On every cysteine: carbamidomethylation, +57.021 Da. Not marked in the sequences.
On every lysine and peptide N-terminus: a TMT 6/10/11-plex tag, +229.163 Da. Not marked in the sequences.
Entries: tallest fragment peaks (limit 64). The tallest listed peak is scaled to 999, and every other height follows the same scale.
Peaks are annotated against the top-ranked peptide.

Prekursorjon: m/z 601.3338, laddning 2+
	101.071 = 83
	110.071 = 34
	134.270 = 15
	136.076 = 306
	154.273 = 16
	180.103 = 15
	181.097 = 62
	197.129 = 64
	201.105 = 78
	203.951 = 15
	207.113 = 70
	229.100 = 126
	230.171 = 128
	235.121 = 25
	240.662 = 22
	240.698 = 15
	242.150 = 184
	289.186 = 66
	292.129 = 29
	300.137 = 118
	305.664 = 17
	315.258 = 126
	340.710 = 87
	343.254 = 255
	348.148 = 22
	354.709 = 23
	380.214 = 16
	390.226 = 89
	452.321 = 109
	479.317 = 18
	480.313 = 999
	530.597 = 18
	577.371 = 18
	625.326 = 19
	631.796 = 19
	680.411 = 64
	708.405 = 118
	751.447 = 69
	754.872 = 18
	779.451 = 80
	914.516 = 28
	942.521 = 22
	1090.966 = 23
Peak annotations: [(343.254, "b1"), (480.313, "b2"), (577.371, "b3"), (708.405, "b4"), (354.709, "b4++"), (779.451, "b5"), (390.226, "b5++"), (942.521, "b6"), (242.150, "y2-H2O"), (315.258, "a1"), (452.321, "a2"), (680.411, "a4"), (751.447, "a5"), (914.516, "a6"), (201.105, "internal-PM-CO"), (229.100, "internal-PM"), (235.121, "internal-HP"), (292.129, "internal-YQ"), (300.137, "internal-PMA"), (101.071, "imm. Q"), (110.071, "imm. H"), (136.076, "imm. Y"), (230.171, "cleaved tag")]
Call: IHPMAYQL (prob. 95%)
Mods: only the fixed ones
Formula: C53[13C]4H89N12[15N]O13S
Theoretical neutral mass: 1200.6528 Da
Explained intensity: 83%
Bond coverage: 6 of 7
Protein: Casein kinase II subunit beta (CSNK2B, P67870)
Location: 192-199
Species: Homo sapiens
Neutral mass: 1200.653 Da
Stretches of unproven order: Q7-L8

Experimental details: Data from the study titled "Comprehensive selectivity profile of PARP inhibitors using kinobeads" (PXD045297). Species: Homo sapiens. Sample conditions: material: lysate mix of HEK293, K-562, HepG2 cells and placenta; method: kinobeads pull-down, TMT labelled. Proteins were digested with trypsin.